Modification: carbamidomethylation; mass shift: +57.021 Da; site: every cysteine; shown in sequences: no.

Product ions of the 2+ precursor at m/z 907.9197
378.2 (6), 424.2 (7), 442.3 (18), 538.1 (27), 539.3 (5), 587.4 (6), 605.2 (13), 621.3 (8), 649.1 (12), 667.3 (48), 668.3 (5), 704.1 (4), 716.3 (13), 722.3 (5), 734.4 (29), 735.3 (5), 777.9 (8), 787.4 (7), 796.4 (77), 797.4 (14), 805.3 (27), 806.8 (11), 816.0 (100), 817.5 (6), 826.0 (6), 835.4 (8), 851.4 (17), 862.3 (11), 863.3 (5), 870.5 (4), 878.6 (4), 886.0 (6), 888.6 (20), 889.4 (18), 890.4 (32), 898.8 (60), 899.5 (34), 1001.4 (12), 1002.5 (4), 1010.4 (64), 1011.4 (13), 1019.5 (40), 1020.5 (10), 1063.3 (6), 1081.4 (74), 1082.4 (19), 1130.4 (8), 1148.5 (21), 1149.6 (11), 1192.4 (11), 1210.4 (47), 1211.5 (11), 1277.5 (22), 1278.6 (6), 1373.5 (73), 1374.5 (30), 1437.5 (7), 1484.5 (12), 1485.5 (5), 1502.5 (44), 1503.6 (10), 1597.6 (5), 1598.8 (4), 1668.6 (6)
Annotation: y3 (424.2) | y9 (1148.5) | y10 (1277.5) | b5 (538.1) | b6 (667.3) | y9-H2O (1130.4) | b6-H2O (649.1) | b12-H2O or y11-NH3 (1373.5) | prec-H2O++ (898.8) | b5 M+1 (539.3) | b6 M+1 (668.3) | y9 M+1 (1149.6)
Candidate peptides:
1) (-h2o)-EP(ox)SIIES(ph)PP(ox)FSLNFK(ox) (90%)
PTMs: dehydration on the N-terminus, oxidation on P2, phosphorylation on S7, oxidation on P9 and oxidation on K15
Molecular formula: C80H120N17O29P
Calculated mass: 1813.8175 Da
Intensity explained: 24%

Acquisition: Organism(s): Homo sapiens. Experimental condition: strain: BT474; material: isolated integrin-associated adhesion complexes. The instrument used was LTQ FT. Fragments were measured at unit resolution, so match them within 0.5 m/z.